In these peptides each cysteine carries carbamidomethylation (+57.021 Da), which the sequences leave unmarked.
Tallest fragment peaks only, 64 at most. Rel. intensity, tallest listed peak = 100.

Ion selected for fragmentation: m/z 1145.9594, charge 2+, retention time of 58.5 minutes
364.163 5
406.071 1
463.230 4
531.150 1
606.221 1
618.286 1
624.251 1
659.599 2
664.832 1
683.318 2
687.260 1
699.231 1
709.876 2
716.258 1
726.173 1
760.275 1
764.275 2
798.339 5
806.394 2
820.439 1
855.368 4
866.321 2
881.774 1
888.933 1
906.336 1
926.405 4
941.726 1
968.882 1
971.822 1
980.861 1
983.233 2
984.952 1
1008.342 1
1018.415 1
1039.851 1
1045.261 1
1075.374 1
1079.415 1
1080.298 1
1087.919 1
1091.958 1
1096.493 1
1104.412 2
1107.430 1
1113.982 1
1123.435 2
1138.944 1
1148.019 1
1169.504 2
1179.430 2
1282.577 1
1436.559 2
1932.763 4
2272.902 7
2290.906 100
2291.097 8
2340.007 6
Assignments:
y3 +CGK 364.163
y4 +V 463.230
y6 +GY 683.318
y17 1932.763
b6 606.221
p 2290.906
Interpretation: DGSVSCECDIGWAGNGYVCGK - probable, 85%; alternatively DGSVSCQCDIGWAGNGYVCGK at M+1 - unlikely, 5%
Modified residues: only the fixed ones
Share of listed intensity explained: 55%
Neutral mass: 2289.904 Da

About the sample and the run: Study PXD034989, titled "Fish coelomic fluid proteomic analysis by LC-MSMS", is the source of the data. Enzyme: trypsin. For these measurements the instrument was timsTOF Pro.